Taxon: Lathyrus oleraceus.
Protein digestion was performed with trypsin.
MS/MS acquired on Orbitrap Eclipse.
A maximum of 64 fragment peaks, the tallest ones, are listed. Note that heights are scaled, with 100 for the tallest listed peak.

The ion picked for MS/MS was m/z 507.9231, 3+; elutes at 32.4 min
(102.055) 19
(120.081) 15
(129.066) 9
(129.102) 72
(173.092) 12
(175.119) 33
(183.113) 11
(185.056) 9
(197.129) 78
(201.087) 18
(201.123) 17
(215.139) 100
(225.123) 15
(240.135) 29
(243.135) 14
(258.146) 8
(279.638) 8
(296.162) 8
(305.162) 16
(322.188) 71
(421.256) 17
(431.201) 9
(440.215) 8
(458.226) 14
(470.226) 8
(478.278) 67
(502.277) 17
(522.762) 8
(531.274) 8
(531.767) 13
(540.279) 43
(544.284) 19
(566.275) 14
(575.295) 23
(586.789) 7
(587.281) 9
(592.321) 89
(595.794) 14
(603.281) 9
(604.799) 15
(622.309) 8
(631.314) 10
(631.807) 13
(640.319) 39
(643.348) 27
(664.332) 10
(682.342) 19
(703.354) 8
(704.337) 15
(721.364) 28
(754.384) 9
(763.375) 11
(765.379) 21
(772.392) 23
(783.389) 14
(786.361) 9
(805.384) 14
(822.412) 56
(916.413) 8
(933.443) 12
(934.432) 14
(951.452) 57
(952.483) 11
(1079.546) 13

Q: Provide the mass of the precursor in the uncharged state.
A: The m/z less the proton mass (1.00728), all multiplied by 3, is 1520.747 Da.

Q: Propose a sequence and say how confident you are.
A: ELAEKETENGVFR, 0.99

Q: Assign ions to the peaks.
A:
102.06 → a1
120.08 → imm. F
173.09 → internal AE-CO
175.12 → y1
201.09 → internal AE
215.14 → a2
225.12 → b2-H2O
240.14 → internal EK-H2O
243.14 → b2
258.15 → internal EK
296.16 → b3-H2O
305.16 → y2-NH3
322.19 → y2
421.26 → y3
458.23 → internal AEKE
478.28 → y4
531.27 → y9-H2O²⁺
531.77 → y9-NH3²⁺
540.28 → y9²⁺
575.30 → y5-NH3
592.32 → y5
595.79 → y10-H2O²⁺
604.80 → y10²⁺
631.31 → y11-H2O²⁺
631.81 → y11-NH3²⁺
640.32 → y11²⁺
682.34 → b6-H2O
703.35 → y6-H2O
704.34 → y6-NH3
721.36 → y6
783.39 → b7-H2O
805.38 → y7-NH3
822.41 → y7
933.44 → y8-H2O
934.43 → y8-NH3
951.45 → y8
1079.55 → y9

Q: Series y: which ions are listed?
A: y1, y2, y3, y4, y5, y6, y7, y8, y9, y10 and y11.

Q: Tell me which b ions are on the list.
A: b2.